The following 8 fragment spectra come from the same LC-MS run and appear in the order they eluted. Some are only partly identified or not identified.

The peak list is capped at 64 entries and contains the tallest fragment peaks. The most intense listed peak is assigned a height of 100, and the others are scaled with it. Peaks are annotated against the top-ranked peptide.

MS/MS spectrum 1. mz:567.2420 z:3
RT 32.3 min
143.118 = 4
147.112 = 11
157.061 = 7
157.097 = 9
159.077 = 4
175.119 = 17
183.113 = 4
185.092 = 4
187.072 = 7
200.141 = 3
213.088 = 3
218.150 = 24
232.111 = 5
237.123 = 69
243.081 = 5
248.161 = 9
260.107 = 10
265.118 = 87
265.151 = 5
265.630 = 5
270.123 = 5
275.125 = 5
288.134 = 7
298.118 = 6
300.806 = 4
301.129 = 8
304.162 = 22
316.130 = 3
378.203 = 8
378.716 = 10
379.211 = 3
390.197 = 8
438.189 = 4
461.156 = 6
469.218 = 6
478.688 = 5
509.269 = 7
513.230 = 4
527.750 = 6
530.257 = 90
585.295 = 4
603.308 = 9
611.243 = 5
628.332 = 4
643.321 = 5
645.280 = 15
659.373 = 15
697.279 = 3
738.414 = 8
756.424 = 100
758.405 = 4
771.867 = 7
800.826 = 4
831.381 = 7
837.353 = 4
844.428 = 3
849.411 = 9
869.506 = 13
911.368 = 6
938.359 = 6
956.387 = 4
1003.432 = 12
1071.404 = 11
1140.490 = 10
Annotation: 175.119 is y1+, 304.162 is y2+, 530.257 is y4+, 265.630 is y4++, 645.280 is y5+, 831.381 is y7+, 1003.432 is y9+, 1140.490 is y10+, 800.826 is y13++, 260.107 is b2+, 697.279 is b5+, 478.688 is b8++, 513.230 is y4-NH3+, 938.359 is b8-H2O+, 232.111 is a2+, 438.189 is internal YHH
Best hit: VC(+57.02)YHHGDSVDPEER
Assignment confidence: 0.99
Likely co-fragmented peptide: TYIPPKGETK (2+), giving 147.112 is y1+, 248.161 is y2+, 265.118 is b2+, 378.203 is b3+, 659.373 is y6+, 756.424 is y7+, 869.506 is y8+

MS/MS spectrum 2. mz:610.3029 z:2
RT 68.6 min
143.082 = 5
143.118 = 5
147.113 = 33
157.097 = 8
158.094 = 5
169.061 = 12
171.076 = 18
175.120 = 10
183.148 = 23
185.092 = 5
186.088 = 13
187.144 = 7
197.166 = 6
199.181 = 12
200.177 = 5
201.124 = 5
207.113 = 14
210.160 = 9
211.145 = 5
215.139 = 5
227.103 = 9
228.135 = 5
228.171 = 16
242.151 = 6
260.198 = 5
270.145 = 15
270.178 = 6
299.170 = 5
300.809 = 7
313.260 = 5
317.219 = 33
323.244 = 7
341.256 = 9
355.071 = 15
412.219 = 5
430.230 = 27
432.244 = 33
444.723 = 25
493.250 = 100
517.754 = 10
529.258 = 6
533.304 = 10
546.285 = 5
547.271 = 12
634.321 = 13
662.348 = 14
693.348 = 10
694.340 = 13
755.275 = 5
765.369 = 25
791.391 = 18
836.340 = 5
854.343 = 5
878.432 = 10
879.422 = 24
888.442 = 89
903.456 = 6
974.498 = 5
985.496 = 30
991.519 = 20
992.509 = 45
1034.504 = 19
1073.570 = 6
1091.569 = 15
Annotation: 175.120 is y1+, 533.304 is y5+, 662.348 is y6+, 791.391 is y7+, 888.442 is y8+, 444.723 is y8++, 985.496 is y9+, 493.250 is y9++, 158.094 is y1-NH3+, 207.113 is a2+
Best hit: FSPPEETGLSR
Assignment confidence: 0.99
Likely co-fragmented peptide: KVINAFDDGLK (2+), giving 147.113 is y1+, 228.171 is b2+, 260.198 is y2+, 317.219 is y3+, 341.256 is b3+, 432.244 is y4+, 547.271 is y5+, 694.340 is y6+, 879.422 is y8+, 903.456 is b8+, 992.509 is y9+, 1073.570 is b10+, 1091.569 is y10+

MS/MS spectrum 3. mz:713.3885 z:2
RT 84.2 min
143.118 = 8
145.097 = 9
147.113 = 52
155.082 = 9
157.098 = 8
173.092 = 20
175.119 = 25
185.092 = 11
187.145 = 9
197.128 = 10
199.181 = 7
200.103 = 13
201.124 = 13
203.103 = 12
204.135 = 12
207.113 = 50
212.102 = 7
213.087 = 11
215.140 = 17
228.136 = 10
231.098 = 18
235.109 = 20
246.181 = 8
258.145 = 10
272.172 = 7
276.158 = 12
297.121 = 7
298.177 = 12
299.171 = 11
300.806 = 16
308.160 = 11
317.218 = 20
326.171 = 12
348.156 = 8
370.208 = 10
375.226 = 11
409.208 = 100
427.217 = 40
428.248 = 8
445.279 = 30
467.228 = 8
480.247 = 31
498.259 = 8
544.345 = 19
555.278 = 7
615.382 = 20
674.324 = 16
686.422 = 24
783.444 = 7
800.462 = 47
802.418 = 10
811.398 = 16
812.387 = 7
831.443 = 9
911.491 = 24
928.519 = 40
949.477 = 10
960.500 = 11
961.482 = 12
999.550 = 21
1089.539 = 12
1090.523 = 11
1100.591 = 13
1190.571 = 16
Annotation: 147.113 is y1+, 246.181 is y2+, 317.218 is y3+, 445.279 is y4+, 544.345 is y5+, 615.382 is y6+, 686.422 is y7+, 800.462 is y8+, 928.519 is y9+, 999.550 is y10+, 213.087 is b2+, 326.171 is b3+, 427.217 is b4+, 498.259 is b5+, 811.398 is b8+, 428.248 is y4-NH3+, 911.491 is y9-NH3+, 308.160 is b3-H2O+, 409.208 is b4-H2O+, 480.247 is b5-H2O+, 185.092 is a2+, 298.177 is a3+, 145.097 is internal TA-CO, 155.082 is internal TA-H2O, 173.092 is internal TA, 187.145 is internal TI-CO, 197.128 is internal TI-H2O, 200.103 is internal AQ, 215.140 is internal TI, 228.136 is internal VQ, 299.171 is internal AVQ, 370.208 is internal AAVQ
Best hit: (-17.03)-QTITAQNAAVQAVK
Assignment confidence: 0.99

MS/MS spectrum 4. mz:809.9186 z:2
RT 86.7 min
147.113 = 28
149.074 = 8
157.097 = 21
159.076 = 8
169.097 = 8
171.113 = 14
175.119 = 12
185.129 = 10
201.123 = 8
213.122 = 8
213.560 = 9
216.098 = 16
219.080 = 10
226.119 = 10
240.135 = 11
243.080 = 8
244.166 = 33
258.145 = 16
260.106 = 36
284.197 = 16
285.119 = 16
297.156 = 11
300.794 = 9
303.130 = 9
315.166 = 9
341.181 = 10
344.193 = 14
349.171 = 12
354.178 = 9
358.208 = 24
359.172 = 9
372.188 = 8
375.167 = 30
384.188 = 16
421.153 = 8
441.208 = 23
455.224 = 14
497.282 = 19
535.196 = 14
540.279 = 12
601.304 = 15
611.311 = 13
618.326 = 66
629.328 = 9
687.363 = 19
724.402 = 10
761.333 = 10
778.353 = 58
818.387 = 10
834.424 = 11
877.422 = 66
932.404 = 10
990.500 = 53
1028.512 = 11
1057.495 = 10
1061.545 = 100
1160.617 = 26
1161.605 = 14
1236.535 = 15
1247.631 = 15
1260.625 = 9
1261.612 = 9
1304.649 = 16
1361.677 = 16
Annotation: 147.113 is y1+, 244.166 is y2+, 358.208 is y3+, 618.326 is y5+, 778.353 is y6+, 877.422 is y7+, 990.500 is y8+, 1061.545 is y9+, 1160.617 is y10+, 1247.631 is y11+, 1304.649 is y12+, 1361.677 is y13+, 157.097 is b2+, 258.145 is b3+, 315.166 is b4+, 372.188 is b5+, 629.328 is b8+, 1261.612 is b13+, 341.181 is y3-NH3+, 601.304 is y5-NH3+, 761.333 is y6-NH3+, 240.135 is b3-H2O+, 297.156 is b4-H2O+, 354.178 is b5-H2O+, 441.208 is b6-H2O+, 540.279 is b7-H2O+, 611.311 is b8-H2O+, 724.402 is b9-H2O+, 344.193 is a5+, 159.076 is internal TG, 171.113 is internal VA, 185.129 is internal AI, 201.123 is internal VT, 216.098 is internal TGG, 260.106 is internal VC(+57.02), 284.197 is internal VAI, 303.130 is internal TGGS, 375.167 is internal PYN, 421.153 is internal C(+57.02)PY, 535.196 is internal C(+57.02)PYN
Best hit: GVTGGSVAIVC(+57.02)PYNPK
Assignment confidence: 0.99

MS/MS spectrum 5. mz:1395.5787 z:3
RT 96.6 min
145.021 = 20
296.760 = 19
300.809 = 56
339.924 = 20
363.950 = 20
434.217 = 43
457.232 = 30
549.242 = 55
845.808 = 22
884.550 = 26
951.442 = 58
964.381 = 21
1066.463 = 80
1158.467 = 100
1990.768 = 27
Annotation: 434.217 is y3+, 549.242 is y4+, 964.381 is y7+, 1158.467 is y9+, 1990.768 is y16+, 457.232 is b3+, 951.442 is b8+, 1066.463 is b9+
Best hit: NWRPGQPDDWYGHGLGGGEDC(+57.02)AHFTTDGHWNDDVC(+57.02)R
Assignment confidence: 0.60
Other contenders: something else, 0.40

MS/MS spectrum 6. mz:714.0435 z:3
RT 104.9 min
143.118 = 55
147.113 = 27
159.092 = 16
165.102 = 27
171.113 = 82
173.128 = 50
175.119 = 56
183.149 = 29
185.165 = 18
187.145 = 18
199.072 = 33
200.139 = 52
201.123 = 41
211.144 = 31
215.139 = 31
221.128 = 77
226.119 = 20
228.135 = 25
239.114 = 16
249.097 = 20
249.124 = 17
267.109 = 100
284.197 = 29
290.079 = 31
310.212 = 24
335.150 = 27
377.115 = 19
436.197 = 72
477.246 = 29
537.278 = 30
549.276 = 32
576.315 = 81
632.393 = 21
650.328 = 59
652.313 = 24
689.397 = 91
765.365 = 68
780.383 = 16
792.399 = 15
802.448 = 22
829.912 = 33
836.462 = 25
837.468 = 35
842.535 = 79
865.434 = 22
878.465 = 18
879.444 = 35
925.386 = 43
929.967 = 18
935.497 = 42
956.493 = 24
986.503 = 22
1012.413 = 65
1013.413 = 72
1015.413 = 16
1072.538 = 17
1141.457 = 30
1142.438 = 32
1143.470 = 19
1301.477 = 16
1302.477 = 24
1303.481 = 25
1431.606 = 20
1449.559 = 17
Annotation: 147.113 is y1+, 632.393 is y6+, 842.535 is y8+, 171.113 is b2+, 284.197 is b3+, 201.123 is y4-NH3++, 143.118 is a2+
Best hit: AVLPQENEGSGSEPLITGTLK
Assignment confidence: 0.90
Likely co-fragmented peptide: HEPLVLFC(+57.02)ESC(+57.02)DTLTC(+57.02)R (3+), giving 175.119 is y1+, 267.109 is b2+, 335.150 is y2+, 436.197 is y3+, 477.246 is b4+, 576.315 is b5+, 650.328 is y5+, 689.397 is b6+, 836.462 is b7+, 925.386 is y7+, 1012.413 is y8+, 1141.457 is y9+

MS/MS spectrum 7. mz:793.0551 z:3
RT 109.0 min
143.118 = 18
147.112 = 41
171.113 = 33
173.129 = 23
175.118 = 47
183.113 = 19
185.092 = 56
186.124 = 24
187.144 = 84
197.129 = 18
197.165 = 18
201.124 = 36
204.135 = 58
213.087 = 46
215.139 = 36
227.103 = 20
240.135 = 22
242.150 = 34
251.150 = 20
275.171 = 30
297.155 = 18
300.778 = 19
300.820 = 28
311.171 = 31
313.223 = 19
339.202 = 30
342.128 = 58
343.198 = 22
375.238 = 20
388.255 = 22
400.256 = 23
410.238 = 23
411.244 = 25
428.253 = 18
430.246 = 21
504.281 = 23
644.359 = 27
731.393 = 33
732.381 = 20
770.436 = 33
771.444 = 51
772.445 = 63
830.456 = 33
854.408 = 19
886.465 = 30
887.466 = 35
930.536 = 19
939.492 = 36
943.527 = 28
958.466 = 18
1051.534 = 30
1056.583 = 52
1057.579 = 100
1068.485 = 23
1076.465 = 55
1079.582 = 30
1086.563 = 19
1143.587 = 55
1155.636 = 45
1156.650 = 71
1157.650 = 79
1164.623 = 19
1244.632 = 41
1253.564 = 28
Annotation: 147.112 is y1+, 204.135 is y2+, 1076.465 is y9+, 1068.485 is y18++, 313.223 is b3+, 1051.534 is b9+, 1164.623 is b10+, 186.124 is y2-H2O+
Best hit: KLAFAYLEDLHSEFDEQHGK
Assignment confidence: 0.90
Likely co-fragmented peptide: DPETGFYM(+15.99)LQLAGK (2+), giving 213.087 is b2+, 275.171 is y3+, 342.128 is b3+, 388.255 is y4+, 939.492 is y8+, 1086.563 is y9+, 1143.587 is y10+, 1244.632 is y11+

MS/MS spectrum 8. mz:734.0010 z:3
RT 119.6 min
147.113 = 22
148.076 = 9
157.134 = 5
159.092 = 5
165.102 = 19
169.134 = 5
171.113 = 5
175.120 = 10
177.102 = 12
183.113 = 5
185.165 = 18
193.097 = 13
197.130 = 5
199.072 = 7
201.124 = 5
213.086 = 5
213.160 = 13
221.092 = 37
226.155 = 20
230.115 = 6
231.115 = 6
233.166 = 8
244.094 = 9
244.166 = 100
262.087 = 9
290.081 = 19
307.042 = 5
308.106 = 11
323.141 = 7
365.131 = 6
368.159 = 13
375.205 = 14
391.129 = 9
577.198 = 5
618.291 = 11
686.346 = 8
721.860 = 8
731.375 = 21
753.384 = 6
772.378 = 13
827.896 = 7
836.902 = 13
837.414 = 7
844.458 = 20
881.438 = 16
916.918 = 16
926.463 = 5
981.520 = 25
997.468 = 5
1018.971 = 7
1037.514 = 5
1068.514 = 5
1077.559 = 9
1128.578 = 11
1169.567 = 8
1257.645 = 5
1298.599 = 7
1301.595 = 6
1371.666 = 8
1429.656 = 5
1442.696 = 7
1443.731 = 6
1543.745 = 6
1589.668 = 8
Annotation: 147.113 is y1+, 244.166 is y2+, 375.205 is y3+, 618.291 is y5+, 731.375 is y6+, 844.458 is y7+, 981.520 is y8+, 1128.578 is y9+, 1371.666 is y11+, 686.346 is y11++, 1442.696 is y12+, 721.860 is y12++, 1543.745 is y13+, 772.378 is y13++, 836.902 is y14++, 916.918 is y15++, 1018.971 is y17++, 221.092 is b2+, 368.159 is b3+, 226.155 is y2-H2O+, 827.896 is y14-H2O++, 193.097 is a2+, 244.094 is internal DQ, 262.087 is internal C(+57.02)E-CO, 290.081 is internal C(+57.02)E, 308.106 is internal FC(+57.02), 391.129 is internal C(+57.02)ET
Best hit: YGFC(+57.02)ETADQFHILNEMPK
Assignment confidence: 0.99

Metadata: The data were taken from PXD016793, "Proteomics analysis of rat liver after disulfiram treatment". The sample was taken from Rattus norvegicus. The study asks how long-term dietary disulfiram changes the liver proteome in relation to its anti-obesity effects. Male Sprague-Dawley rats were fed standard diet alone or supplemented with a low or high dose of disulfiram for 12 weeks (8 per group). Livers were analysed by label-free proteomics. Sample details: strain: Sprague-Dawley; material: liver; treatment: disulfiram; dose: 100 mg/kg body weight; medium: standard diet; time: 12 weeks. The digestion used trypsin. Note that the data were acquired on Q Exactive with HCD fragmentation.